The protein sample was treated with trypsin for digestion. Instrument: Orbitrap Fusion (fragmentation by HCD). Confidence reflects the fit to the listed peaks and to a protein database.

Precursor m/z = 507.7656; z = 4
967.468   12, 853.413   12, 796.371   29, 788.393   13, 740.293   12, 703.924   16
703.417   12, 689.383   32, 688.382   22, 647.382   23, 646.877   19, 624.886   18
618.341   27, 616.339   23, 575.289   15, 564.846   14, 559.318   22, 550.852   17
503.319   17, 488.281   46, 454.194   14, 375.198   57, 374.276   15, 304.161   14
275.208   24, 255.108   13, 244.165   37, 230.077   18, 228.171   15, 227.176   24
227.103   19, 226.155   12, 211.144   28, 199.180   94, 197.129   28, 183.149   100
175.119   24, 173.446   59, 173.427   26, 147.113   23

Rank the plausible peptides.
ILPISDKFM(ox)DYAN(deam)EVKK - almost certain, 98%

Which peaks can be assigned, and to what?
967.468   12 [y8], 853.413   12 [unknown], 796.371   29 [y13^2], 788.393   13 [unknown], 740.293   12 [unknown], 703.924   16 [unknown]
703.417   12 [unknown], 689.383   32 [y6], 688.382   22 [unknown], 647.382   23 [unknown], 646.877   19 [unknown], 624.886   18 [unknown]
618.341   27 [y5], 616.339   23 [unknown], 575.289   15 [unknown], 564.846   14 [unknown], 559.318   22 [unknown], 550.852   17 [unknown]
503.319   17 [y4], 488.281   46 [unknown], 454.194   14 [unknown], 375.198   57 [unknown], 374.276   15 [y3], 304.161   14 [unknown]
275.208   24 [y2], 255.108   13 [unknown], 244.165   37 [unknown], 230.077   18 [unknown], 228.171   15 [unknown], 227.176   24 [b2]
227.103   19 [unknown], 226.155   12 [unknown], 211.144   28 [unknown], 199.180   94 [a2], 197.129   28 [unknown], 183.149   100 [unknown]
175.119   24 [unknown], 173.446   59 [unknown], 173.427   26 [unknown], 147.113   23 [y1]

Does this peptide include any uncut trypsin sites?
The sequence shows 2: after K7 and K16.